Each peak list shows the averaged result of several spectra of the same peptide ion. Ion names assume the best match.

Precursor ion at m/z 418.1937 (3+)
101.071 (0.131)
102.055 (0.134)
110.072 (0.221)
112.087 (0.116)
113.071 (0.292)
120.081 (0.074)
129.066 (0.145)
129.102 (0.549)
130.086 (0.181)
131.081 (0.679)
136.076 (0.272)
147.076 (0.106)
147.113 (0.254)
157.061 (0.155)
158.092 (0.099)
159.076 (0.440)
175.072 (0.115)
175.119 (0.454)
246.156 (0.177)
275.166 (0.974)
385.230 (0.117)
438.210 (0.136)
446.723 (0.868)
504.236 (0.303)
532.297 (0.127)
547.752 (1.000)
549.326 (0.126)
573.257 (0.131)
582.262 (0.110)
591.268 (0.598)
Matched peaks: 112.087: Imm-R-NH3; 120.081: Imm-F; 131.081: a(2); 147.076: int. SS-CO; 157.061: int. SS-H2O; 158.092: y(1)-NH3; 159.076: b(2); 175.072: int. SS; 175.119: y(1); 246.156: y(2); 275.166: y(4)++; 385.230: y(3)-NH3; 438.210: y(7)-NH3++; 446.723: y(7)++; 504.236: y(8)++; 532.297: y(4)-NH3; 547.752: y(9)++; 549.326: y(4); 582.262: y(10)-H2O++; 591.268: y(10)++
Plausible peptides:
  ASSDNNDFRAR: 99%
Chemical formula: C49H77N19O20
Backbone bonds with an ion: 7 of 10
Residues the ladder does not order: N5-D7, F8-R9

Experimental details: Sample organism: Escherichia coli. The method of fragmentation was HCD.